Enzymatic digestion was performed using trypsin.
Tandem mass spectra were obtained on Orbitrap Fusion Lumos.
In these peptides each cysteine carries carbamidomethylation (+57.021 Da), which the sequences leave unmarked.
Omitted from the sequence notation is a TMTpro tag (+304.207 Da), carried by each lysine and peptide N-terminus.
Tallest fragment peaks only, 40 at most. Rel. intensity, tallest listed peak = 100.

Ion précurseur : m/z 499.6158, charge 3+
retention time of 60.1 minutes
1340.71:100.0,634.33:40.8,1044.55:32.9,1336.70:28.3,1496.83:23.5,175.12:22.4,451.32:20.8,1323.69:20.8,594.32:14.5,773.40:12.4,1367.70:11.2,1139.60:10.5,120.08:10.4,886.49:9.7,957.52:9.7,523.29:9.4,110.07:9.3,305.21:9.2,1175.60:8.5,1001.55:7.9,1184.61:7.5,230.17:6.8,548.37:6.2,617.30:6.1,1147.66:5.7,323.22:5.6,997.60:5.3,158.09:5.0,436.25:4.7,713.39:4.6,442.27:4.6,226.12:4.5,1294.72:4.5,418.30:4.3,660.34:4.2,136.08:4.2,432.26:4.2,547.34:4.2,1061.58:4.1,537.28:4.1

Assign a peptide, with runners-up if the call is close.
MSAIRPQSFR - 99%

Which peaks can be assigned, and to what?
120.08	imm F
158.09	y1-NH3
175.12	y1
305.21	intact tag
432.26	b5++
436.25	b1
523.29	b2
537.28	y4
594.32	b3
617.30	y5-NH3
634.33	y5
773.40	y6-NH3
886.49	y7-NH3
957.52	y8-NH3
1044.55	y9-NH3
1061.58	y9
1496.83	precursor